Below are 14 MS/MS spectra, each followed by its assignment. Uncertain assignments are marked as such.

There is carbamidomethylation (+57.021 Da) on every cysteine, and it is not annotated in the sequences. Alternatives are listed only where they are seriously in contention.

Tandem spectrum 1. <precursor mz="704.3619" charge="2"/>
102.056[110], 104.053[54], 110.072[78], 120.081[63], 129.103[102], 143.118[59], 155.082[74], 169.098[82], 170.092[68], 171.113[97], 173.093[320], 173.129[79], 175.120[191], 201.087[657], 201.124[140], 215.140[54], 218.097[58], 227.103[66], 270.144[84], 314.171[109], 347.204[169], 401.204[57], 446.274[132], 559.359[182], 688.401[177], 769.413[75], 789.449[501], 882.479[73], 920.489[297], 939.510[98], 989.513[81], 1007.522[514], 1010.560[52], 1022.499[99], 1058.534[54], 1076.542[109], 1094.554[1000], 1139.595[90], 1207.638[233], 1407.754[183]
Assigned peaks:
ion	m/z
y1 +R	175.120
y3 +TA	347.204
y4 +V	446.274
y5 +L	559.359
y6 +E	688.401
y7 +T	789.449
y8 +M	920.489
y9 +S	1007.522
y10 +S	1094.554
y11 +I	1207.638
b2 +AE	201.087
b3 +I	314.171
b4 +S	401.204
y9-H2O	989.513
y10-H2O	1076.542
a2	173.093
int(IS-CO)	173.129
int(IS)	201.124
imm(E)	102.056
imm(M)	104.053
Proposed peptide: AEISSMTELVTAR (99%)

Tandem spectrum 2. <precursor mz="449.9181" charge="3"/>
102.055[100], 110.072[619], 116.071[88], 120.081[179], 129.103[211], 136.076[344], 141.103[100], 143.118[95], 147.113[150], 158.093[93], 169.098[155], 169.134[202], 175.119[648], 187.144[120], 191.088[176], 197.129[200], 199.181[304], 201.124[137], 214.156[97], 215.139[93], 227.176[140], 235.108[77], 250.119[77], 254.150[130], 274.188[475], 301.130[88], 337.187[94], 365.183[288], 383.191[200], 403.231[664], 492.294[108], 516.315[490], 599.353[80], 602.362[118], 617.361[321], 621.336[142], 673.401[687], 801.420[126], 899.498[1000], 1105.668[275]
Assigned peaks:
ion	m/z
y1 +R	175.119
y2 +V	274.188
y1-NH3	158.093
a2	201.124
imm(H)	110.072
Proposed peptide: DLPALPAGTTHVR (60%); or another sequence or form (40%)

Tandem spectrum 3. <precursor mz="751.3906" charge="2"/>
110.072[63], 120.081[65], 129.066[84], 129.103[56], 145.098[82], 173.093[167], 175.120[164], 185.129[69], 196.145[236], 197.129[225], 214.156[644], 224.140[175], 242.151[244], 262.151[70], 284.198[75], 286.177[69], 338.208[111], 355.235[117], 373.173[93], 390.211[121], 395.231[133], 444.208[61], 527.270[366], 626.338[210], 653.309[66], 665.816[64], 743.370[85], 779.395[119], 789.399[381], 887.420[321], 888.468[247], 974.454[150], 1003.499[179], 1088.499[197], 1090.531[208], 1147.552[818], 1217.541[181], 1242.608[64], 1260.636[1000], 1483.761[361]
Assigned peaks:
ion	m/z
y1 +R	175.120
y2 +S	262.151
y3 +Q	390.211
y4 +H	527.270
y5 +V	626.338
y6 +Y	789.399
y7 +V	888.468
y8 +D	1003.499
y9 +S	1090.531
y10 +G	1147.552
y11 +L	1260.636
b2 +QI	242.151
b3 +L	355.235
b2-H2O	224.140
b3-NH3	338.208
b4-NH3	395.231
a2	214.156
int(ILG)	284.198
int(LGSD)	373.173
imm(H)	110.072
Proposed peptide: QILGSDVYVHQSR (99%)

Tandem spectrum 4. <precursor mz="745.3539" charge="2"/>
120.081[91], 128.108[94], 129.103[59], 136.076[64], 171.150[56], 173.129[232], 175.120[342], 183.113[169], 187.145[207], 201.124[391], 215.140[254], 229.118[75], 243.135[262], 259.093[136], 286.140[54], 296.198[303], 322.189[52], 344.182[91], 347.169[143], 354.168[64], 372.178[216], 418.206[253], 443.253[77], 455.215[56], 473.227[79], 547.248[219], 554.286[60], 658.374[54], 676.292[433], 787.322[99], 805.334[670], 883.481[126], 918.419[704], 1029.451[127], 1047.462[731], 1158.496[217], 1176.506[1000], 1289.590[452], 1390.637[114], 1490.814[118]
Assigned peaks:
ion	m/z
y1 +R	175.120
y3 +GD	347.169
y4 +A	418.206
y5 +E	547.248
y6 +E	676.292
y7 +E	805.334
y8 +L	918.419
y9 +E	1047.462
y10 +E	1176.506
y11 +I	1289.590
y12 +T	1390.637
b2 +VT	201.124
b4 +IE	443.253
y7-H2O	787.322
y9-H2O	1029.451
y10-H2O	1158.496
b2-H2O	183.113
b3-H2O	296.198
b5-H2O	554.286
a2	173.129
int(TI-CO)	187.145
int(TI)	215.140
int(IE)	243.135
int(EE)	259.093
int(TIE)	344.182
int(IEE-H2O)	354.168
int(IEE)	372.178
int(TIEE)	473.227
Proposed peptide: VTIEELEEEAGDR (99%)

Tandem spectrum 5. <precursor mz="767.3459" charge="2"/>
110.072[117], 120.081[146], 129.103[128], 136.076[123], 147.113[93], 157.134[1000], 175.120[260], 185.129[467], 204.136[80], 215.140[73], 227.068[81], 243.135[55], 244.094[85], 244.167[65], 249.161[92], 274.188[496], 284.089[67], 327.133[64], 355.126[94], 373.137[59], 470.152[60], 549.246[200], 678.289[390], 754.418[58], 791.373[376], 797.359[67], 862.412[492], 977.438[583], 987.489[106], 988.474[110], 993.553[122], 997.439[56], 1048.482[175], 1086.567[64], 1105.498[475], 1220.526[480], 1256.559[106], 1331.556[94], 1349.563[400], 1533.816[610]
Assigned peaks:
ion	m/z
y1 +R	175.120
y2 +V	274.188
y4 +CD	549.246
y5 +E	678.289
y6 +L	791.373
y7 +A	862.412
y8 +D	977.438
y9 +A	1048.482
y10 +G	1105.498
y11 +D	1220.526
y12 +E	1349.563
b2 +AI	185.129
y12-H2O	1331.556
a2	157.134
int(IE-CO)	215.140
int(IE)	243.135
int(DGA)	244.094
int(EDGA)	373.137
Proposed peptide: AIEDGADALECDVR (99%)

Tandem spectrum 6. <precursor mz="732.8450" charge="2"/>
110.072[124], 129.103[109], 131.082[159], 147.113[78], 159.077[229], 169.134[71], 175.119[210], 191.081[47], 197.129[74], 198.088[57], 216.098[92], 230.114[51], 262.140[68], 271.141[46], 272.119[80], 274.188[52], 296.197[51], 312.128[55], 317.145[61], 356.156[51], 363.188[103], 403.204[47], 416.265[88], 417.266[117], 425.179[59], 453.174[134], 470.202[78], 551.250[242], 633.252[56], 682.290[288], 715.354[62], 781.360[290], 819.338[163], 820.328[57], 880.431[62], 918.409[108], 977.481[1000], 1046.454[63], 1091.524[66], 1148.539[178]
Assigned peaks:
ion	m/z
y1 +K	147.113
y2 +D	262.140
y3 +T	363.188
y5 +GM	551.250
y6 +M	682.290
y7 +V	781.360
y8 +V	880.431
y9 +P	977.481
y10 +N	1091.524
y11 +G	1148.539
b2 +SA	159.077
b3 +G	216.098
b4 +T	317.145
y1-H2O	129.103
b3-H2O	198.088
b5-H2O	356.156
b6-H2O	470.202
a2	131.082
int(PV-CO)	169.134
int(PV)	197.129
int(AGT)	230.114
int(PVV)	296.197
Proposed peptide: SAGTGNPVVMGMTDK (99%)

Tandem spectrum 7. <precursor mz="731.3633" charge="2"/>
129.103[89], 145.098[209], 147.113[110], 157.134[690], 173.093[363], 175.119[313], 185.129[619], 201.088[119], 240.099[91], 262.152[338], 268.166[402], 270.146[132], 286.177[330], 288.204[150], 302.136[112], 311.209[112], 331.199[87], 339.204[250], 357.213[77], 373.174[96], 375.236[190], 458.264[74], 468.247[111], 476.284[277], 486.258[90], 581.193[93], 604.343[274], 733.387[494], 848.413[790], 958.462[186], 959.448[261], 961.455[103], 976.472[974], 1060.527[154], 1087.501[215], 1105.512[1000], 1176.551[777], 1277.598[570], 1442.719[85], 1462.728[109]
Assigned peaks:
ion	m/z
y1 +R	175.119
y2 +S	262.152
y3 +L	375.236
y4 +T	476.284
y5 +Q	604.343
y6 +E	733.387
y7 +D	848.413
y8 +Q	976.472
y9 +E	1105.512
y10 +A	1176.551
y11 +T	1277.598
b2 +AL	185.129
b3 +T	286.177
b4 +A	357.213
b5 +E	486.258
b10	1087.501
y8-H2O	958.462
y8-NH3	959.448
b3-H2O	268.166
b4-H2O	339.204
b5-H2O	468.247
a2	157.134
a5	458.264
int(TA-CO)	145.098
int(TA)	173.093
int(AE)	201.088
int(TAE)	302.136
Proposed peptide: ALTAEQDEQTLSR (99%)

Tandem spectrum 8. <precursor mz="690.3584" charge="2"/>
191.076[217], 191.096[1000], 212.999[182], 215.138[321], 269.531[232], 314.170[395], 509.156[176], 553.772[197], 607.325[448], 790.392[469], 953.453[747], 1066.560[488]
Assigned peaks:
ion	m/z
y7	790.392
y8 +Y	953.453
y9 +L	1066.560
b3 +LAE	314.170
Proposed peptide: LAELYSQELADK (90%)

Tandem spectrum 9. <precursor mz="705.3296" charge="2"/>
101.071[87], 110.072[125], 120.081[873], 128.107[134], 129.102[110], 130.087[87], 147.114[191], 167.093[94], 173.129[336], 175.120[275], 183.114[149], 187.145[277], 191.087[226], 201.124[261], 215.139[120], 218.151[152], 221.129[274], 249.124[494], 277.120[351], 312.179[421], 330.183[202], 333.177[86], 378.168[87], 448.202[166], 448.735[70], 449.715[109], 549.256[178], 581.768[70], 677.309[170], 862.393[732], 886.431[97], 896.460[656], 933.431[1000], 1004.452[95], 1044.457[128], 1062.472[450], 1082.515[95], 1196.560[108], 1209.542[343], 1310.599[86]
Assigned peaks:
ion	m/z
y1 +K	147.114
y2 +A	218.151
y3 +D	333.177
y4 +D	448.202
y5 +T	549.256
y6 +Q	677.309
y8 +GQ	862.393
y9 +A	933.431
y10 +E	1062.472
y11 +F	1209.542
y12 +T	1310.599
b2 +VT	201.124
y1-H2O	129.102
y1-NH3	130.087
y10-H2O	1044.457
b2-H2O	183.114
b3-H2O	330.183
a2	173.129
int(TF-CO)	221.129
int(TF)	249.124
int(FE)	277.120
int(TFE)	378.168
imm(Q)	101.071
imm(F)	120.081
Proposed peptide: VTFEAGQQTDDAK (99%)

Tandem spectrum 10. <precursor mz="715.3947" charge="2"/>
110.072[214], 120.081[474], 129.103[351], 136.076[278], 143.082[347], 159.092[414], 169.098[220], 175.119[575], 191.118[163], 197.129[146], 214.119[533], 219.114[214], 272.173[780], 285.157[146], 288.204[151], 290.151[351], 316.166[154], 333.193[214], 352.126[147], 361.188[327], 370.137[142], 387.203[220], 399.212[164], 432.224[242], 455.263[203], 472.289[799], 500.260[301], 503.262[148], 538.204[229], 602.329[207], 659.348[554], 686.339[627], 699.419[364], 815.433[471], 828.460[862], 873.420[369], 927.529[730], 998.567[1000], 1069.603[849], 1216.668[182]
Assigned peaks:
ion	m/z
y1 +R	175.119
y2 +I	288.204
y4 +PS	472.289
y6 +NI	699.419
y7 +E	828.460
y8 +V	927.529
y9 +A	998.567
y10 +A	1069.603
y11 +F	1216.668
b2 +AA	143.082
b3 +A	214.119
b4 +F	361.188
b5 +A	432.224
b6 +A	503.262
b7 +V	602.329
y4-NH3	455.263
a4	333.193
int(AF-CO)	191.118
int(AF)	219.114
int(AAF)	290.151
imm(F)	120.081
Proposed peptide: AAAFAAVENIPSIR (99%)

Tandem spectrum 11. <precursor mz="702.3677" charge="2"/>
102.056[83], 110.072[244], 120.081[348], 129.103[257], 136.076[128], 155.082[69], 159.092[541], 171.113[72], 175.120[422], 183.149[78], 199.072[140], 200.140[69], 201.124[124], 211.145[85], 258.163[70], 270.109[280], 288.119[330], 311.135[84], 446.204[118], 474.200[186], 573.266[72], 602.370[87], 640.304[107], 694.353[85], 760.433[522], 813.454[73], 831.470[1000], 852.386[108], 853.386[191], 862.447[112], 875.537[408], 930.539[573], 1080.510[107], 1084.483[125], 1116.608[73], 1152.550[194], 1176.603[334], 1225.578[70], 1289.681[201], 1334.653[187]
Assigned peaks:
ion	m/z
y1 +R	175.120
y8	760.433
y9 +A	831.470
y10 +V	930.539
y11 +W	1116.608
b3 +DTA	288.119
b4 +W	474.200
b5 +V	573.266
y9-H2O	813.454
b2-H2O	199.072
b3-H2O	270.109
a4	446.204
int(VA)	171.113
int(TV)	201.124
imm(W)	159.092
Proposed peptide: DTAWVAGTGGTVLR (90%)

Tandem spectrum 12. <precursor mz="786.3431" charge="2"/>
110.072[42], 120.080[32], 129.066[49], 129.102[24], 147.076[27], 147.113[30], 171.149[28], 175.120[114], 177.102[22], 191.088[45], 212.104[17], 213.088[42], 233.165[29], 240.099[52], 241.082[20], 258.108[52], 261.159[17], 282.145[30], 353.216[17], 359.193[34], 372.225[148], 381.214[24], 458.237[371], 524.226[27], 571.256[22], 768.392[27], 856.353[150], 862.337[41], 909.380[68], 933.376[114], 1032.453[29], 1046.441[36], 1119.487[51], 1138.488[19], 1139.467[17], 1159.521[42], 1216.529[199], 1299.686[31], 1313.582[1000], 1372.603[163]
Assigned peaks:
ion	m/z
y1 +R	175.120
y4 +PAD	458.237
y7 +CED	862.337
y8 +A	933.376
y9 +V	1032.453
y10 +S	1119.487
y11 +P	1216.529
y12 +P	1313.582
b2 +EQ	258.108
b2-H2O	240.099
b2-NH3	241.082
int(DP)	213.088
int(PPS)	282.145
int(PPSV)	381.214
Proposed peptide: EQPPSVACEDPADR via the M+1 peak (90%)

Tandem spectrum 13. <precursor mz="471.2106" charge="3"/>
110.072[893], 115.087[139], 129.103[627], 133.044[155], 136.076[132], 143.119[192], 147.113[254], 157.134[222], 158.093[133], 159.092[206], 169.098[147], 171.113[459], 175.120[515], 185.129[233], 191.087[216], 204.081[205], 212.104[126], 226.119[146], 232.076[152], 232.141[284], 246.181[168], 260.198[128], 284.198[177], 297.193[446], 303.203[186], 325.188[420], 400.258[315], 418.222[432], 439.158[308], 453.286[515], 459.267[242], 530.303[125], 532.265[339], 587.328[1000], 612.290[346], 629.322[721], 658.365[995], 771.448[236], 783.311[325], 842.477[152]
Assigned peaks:
ion	m/z
y1 +R	175.120
y2 +G	232.141
y3 +W	418.222
y4 +N	532.265
y5 +P	629.322
b2 +CA	232.076
b7	783.311
y1-NH3	158.093
y5-NH3	612.290
a1	133.044
a2	204.081
int(HGED)	439.158
imm(H)	110.072
imm(W)	159.092
Proposed peptide: CAIHGEDPNWGR (99%)

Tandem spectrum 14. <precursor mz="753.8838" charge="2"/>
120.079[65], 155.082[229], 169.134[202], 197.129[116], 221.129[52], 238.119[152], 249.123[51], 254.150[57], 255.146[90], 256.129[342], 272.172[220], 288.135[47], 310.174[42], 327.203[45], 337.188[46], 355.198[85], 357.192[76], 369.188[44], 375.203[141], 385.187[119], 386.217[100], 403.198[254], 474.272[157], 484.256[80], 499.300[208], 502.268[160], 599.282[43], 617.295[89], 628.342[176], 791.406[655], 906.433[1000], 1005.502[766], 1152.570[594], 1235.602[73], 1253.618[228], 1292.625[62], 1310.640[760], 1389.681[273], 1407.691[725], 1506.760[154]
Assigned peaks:
ion	m/z
y2 +PR	272.172
y3 +N	386.217
y4 +L	499.300
y5 +E	628.342
y6 +Y	791.406
y7 +D	906.433
y8 +V	1005.502
y9 +F	1152.570
y10 +T	1253.618
y11 +G	1310.640
y12 +P	1407.691
b2 +VP	197.129
b3 +G	254.150
b4 +T	355.198
b5 +F	502.268
b11	1235.602
y2-NH3	255.146
y3-NH3	369.188
y11-H2O	1292.625
y12-H2O	1389.681
b4-H2O	337.188
b5-H2O	484.256
a2	169.134
a4	327.203
a5	474.272
p	1506.760
int(PG)	155.082
int(TF-CO)	221.129
int(PGT-H2O)	238.119
int(TF)	249.123
int(PGT)	256.129
int(PGTF)	403.198
int(PGTFVD)	617.295
imm(F)	120.079
Proposed peptide: VPGTFVDYELNPR (99%)

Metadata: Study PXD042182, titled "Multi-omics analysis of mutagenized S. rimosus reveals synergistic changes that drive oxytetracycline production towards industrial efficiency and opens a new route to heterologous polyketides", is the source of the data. The origin of the sample is Streptomyces rimosus subsp. rimosus. Peptides were produced with trypsin as the protease. Mass spectrometer: Q Exactive HF. Multiply charged fragments may be listed at their singly charged m/z, since the data were charge-deconvoluted.